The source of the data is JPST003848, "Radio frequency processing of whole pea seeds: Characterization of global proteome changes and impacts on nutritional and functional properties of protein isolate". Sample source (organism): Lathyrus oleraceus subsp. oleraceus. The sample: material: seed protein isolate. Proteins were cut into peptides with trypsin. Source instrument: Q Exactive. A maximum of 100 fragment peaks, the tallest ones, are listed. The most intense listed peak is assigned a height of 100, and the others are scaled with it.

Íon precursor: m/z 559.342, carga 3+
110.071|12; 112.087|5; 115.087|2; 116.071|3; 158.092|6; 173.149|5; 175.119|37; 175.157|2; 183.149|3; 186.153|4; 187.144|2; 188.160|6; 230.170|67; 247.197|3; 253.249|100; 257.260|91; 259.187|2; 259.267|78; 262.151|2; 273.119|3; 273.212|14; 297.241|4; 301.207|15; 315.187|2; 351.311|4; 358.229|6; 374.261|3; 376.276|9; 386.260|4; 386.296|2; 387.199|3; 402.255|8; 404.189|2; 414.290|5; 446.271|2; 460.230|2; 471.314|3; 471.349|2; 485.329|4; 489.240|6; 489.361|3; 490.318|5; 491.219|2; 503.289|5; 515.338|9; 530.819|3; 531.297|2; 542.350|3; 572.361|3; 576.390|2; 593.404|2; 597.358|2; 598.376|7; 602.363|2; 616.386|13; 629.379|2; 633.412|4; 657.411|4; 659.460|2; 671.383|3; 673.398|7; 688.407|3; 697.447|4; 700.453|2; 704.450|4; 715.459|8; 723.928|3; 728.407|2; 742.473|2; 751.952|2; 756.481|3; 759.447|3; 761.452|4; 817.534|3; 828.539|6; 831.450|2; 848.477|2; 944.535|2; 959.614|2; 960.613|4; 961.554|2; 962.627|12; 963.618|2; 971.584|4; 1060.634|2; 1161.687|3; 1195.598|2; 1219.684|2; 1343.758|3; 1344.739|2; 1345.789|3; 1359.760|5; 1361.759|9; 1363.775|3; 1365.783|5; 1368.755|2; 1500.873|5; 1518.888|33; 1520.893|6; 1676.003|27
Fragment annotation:
  112.09 imm. R-NH3
  158.09 y1-NH3
  175.12 y1
  230.17 cleaved tag
  273.12 y2-NH3
  273.21 a1
  301.21 b1
  374.26 a2
  402.26 b2
  404.19 y3
  491.22 y4
  515.34 b3
  530.82 y7^2
  593.40 b7^2
  598.38 b4-H2O
  616.39 b4
  629.38 y9-NH3^2
  688.41 y10^2
  697.45 b5-H2O
  715.46 b5
  828.54 b6
  831.45 y5-NH3
  848.48 y5
  944.54 y6-NH3
  961.55 y6
  1060.63 y7
  1161.69 y8
  1676.00 prec
Best hit: [TMT6plex]-ATLTVLK[TMT6plex]SNDR, very high, 99%
Elemental formula: C67[13C]8H132N18[15N]2O22; Precursor neutral mass: 1675.004 Da; Order not fixed by the main ion series: N9-D10